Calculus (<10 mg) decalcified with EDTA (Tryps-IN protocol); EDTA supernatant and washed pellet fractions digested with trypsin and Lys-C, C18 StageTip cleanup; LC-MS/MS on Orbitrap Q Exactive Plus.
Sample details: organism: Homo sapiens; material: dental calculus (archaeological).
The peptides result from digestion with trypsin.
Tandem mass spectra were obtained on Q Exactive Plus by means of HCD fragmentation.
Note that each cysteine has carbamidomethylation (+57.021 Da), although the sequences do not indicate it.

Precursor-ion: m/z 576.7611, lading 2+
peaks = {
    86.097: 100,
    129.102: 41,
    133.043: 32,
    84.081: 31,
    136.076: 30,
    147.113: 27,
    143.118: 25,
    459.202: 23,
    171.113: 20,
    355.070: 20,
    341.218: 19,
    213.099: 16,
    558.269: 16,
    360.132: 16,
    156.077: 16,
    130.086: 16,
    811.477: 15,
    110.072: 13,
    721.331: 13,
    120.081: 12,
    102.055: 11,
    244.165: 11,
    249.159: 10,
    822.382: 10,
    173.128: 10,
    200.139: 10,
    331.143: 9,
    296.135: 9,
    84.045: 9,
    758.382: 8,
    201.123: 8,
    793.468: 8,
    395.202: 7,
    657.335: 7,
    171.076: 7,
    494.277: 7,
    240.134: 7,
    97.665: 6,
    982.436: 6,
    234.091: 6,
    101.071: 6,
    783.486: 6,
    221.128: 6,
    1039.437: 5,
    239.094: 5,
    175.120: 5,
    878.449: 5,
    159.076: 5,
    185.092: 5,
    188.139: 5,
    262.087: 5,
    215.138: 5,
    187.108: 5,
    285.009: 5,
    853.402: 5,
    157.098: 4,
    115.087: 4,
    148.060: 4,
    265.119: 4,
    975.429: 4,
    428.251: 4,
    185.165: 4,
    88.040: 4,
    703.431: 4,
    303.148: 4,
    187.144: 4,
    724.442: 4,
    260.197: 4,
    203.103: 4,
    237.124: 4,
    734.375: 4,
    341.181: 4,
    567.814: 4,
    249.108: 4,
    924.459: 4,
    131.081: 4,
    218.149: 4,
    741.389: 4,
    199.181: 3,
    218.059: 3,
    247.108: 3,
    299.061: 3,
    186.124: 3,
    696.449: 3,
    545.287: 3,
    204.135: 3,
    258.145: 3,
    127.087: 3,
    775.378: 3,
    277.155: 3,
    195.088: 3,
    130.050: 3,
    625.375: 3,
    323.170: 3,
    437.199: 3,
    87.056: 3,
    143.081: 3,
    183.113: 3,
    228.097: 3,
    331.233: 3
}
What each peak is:
- 156.077: y(1) +H
- 213.099: y(2) +G
- 360.132: y(3) +M(ox)
- 459.202: y(4) +V
- 558.269: y(5) +V
- 721.331: y(6) +Y
- 822.382: y(7) +T
- 1039.437: y(9) +GC
- 171.113: b(2) +LG
- 331.143: b(3) +C
- 195.088: y(2)-H2O
- 296.135: y(3)-CH4SO
- 395.202: y(4)-CH4SO
- 657.335: y(6)-CH4SO
- 758.382: y(7)-CH4SO
- 975.429: y(9)-CH4SO
- 775.378: b(7)-H2O
- 143.118: a(2)
- 303.148: a(3)
- 86.097: Imm-L/I
- 110.072: Imm-H
- 133.043: Imm-C(cam)
- 136.076: Imm-Y
Interpretation: LGCTYVVM(ox)GH
Match confidence: 0.99
Close rivals: none
Molecular formula: C49H77N13O15S2; Theoretical neutral mass: 1151.5104 Da; Intensity explained: 43%; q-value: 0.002; Precursor neutral mass: 1151.508 Da; Specificity: one end was not made by the enzyme; Residues whose order the peaks leave open: none